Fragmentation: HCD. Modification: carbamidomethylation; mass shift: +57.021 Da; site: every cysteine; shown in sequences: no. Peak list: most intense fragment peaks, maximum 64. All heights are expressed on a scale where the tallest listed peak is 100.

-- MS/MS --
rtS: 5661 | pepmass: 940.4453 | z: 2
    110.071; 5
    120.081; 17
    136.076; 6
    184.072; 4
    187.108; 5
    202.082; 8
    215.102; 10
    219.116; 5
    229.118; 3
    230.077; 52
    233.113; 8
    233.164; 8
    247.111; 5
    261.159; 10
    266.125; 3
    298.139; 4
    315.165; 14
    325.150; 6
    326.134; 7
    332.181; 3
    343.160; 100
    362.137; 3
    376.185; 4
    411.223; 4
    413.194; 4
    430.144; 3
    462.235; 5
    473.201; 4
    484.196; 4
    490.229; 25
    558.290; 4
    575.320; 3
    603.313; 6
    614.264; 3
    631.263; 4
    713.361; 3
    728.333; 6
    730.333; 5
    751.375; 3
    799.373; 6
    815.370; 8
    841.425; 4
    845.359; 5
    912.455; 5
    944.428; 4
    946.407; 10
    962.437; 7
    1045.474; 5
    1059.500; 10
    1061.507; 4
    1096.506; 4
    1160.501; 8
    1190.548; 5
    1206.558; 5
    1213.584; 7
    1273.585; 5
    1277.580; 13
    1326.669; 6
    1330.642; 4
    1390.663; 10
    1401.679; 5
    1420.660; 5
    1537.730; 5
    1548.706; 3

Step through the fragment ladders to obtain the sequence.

A precursor at m/z 940.4453 with charge 2+ means a neutral mass of 1878.876 Da.

y series, reading in from the C-terminus, initial value water plus a proton (19.018):
y2 233.113: +214.095 = a mass that would fit D + V
y3 332.181: +99.068 = V
y 815.370: +483.189 = an unread stretch
y 962.437: +147.067 = F
y 1061.507: +99.070 = V
y 1190.548: +129.041 = E
y 1277.580: +87.032 = S
y 1390.663: +113.083 = L/I
y 1537.730: +147.067 = F
Spacing between the final y ion and MH+: 342.15 = an unread stretch

b ions in order from the N-terminus, measured from a proton (1.007):
b2 230.077: +229.070 = a mass that would fit D + N
b3 343.160: +113.083 = L/I
b4 490.229: +147.069 = F
b5 603.313: +113.084 = L/I
b 1330.642: +727.329 = an unread stretch
b 1401.679: +71.037 = A
b 1548.706: +147.027 = M(+15.99)
Gap from the last b ion to MH+ - H2O: 313.17 = an unread stretch

Across the two ladders, b 1330.642 to the complement of y 815.370: 265.12 = a mass that would fit H + Q

Reading, N- to C-terminus: <229.070>LFLSEVF<265.12>AM(ox)V<214.095> (unresolved stretches are given as masses). Mass does not tell L from I, so L stands for either.

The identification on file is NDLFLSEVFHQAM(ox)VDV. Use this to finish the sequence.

229.070: ND, 229.070 by calculation
265.12: HQ, 265.117 by calculation
214.095: DV, 214.095 by calculation
Whole peptide: calculated 1878.882 Da, measured 1878.876.

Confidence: 99%
Matched peaks:
* 110.071 = imm. H
* 120.081 = imm. F
* 202.082 = a2
* 215.102 = y2-H2O
* 219.116 = internal M(ox)V-CO
* 229.118 = internal DL
* 230.077 = b2
* 233.113 = y2
* 233.164 = internal LF-CO
* 247.111 = internal M(ox)V
* 261.159 = internal LF
* 266.125 = internal HQ
* 315.165 = a3
* 325.150 = b3-H2O
* 326.134 = b3-NH3
* 332.181 = y3
* 343.160 = b3
* 362.137 = internal M(ox)VD
* 376.185 = internal DLF
* 413.194 = internal FHQ
* 462.235 = a4
* 473.201 = b4-NH3
* 484.196 = internal HQAM(ox)
* 490.229 = b4
* 575.320 = a5
* 603.313 = b5
* 751.375 = y7-CH4SO
* 815.370 = y7
* 944.428 = y8-H2O
* 962.437 = y8
* 1061.507 = y9
* 1190.548 = y10
* 1213.584 = y11-CH4SO
* 1277.580 = y11
* 1326.669 = y12-CH4SO
* 1330.642 = b11
* 1390.663 = y12
* 1401.679 = b12
* 1537.730 = y13
* 1548.706 = b13